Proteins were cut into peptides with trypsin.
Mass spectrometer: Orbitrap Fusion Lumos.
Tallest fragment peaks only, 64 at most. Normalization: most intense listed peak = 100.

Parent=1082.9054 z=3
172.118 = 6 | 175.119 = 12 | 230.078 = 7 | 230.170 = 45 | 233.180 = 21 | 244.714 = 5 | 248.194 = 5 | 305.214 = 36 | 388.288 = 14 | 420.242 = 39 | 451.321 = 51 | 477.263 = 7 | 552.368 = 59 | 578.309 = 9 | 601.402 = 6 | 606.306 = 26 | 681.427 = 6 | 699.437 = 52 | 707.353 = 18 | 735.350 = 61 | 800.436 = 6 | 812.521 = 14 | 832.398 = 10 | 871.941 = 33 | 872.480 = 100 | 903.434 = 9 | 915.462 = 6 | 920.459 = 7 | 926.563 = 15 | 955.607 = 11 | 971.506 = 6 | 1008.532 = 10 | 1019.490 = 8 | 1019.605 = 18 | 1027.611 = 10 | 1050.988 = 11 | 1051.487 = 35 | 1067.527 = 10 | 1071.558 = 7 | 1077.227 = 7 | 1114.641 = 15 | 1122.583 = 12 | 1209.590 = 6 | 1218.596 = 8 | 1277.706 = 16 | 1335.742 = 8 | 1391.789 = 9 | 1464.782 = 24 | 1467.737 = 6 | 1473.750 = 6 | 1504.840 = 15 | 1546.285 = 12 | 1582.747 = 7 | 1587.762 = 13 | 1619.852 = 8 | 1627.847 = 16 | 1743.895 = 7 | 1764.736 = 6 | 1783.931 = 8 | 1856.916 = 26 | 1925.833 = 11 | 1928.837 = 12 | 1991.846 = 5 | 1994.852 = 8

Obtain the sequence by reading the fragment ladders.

The 3+ precursor at m/z 1082.9054 corresponds to a neutral mass of 3245.694 Da.

From a start of water plus a proton (19.018), the y ions read from the C-terminal end:
y1 451.321: +432.303 = K(+304.21)
y2 552.368: +101.047 = T
y3 699.437: +147.069 = F
y4 812.521: +113.084 = L/I
y5 926.563: +114.042 = N
y6 1027.611: +101.048 = T
y7 1114.641: +87.030 = S
y8 1277.706: +163.065 = Y
y10 1504.840: +227.134 = a gap (could be A + R, or L/I + N, or Q + V, in either order)
y11 1619.852: +115.012 = maybe D
The last y ion falls 1626.85 short of MH+, which corresponds to residues left unassigned

b ions in order from the N-terminus, measured from a proton (1.007):
b1 420.242: +419.235 = D with the terminal +304.21
b2 477.263: +57.021 = G
b3 606.306: +129.043 = E
b4 735.350: +129.044 = E
b5 832.398: +97.048 = P
b6 903.434: +71.036 = A
b7 1335.742: +432.308 = K(+304.21)
b8 1464.782: +129.040 = E
b9 1627.847: +163.065 = Y
b11 1856.916: +229.069 = a gap (could be D + N, in either order)

Given the precursor mass, the b ion at 1856.916 and the y ion at 1504.840 break bonds that are 114.05 apart: N
Given the precursor mass, the b ion at 1856.916 and the y ion at 1277.706 break bonds that are 113.09 apart: L/I

Result: (+304.21)-DGEEPAK(+304.21)EY<115.012>NLYSTNLFTK(+304.21), incomplete where a mass is shown. Each L may be isoleucine.

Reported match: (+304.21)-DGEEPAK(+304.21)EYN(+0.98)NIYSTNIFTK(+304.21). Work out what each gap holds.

- N(+0.98): calculated 115.027, observed 115.012
Total: 3245.691 Da calculated, 3245.694 Da from the precursor.

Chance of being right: 0.95
Ion assignments: int(N(+0.98)N) at 230.08, cleaved tag at 305.21, b1 at 420.24, y1 at 451.32, b2 at 477.26, y2 at 552.37, a3 at 578.31, int(PAK(+304.21)) at 601.40, b3 at 606.31, y3-H2O at 681.43, y3 at 699.44, a4 at 707.35, b4 at 735.35, y4 at 812.52, b5 at 832.40, b10²⁺ at 871.94, b6 at 903.43, y5 at 926.56, int(PAK(+304.21)EYN(+0.98)) at 1008.53, y6 at 1027.61, precursor-NH3³⁺ at 1077.23, y7 at 1114.64, b16-NH3²⁺ at 1209.59, y8 at 1277.71, b7 at 1335.74, b8 at 1464.78, y10 at 1504.84, y11 at 1619.85, b9 at 1627.85, b11 at 1856.92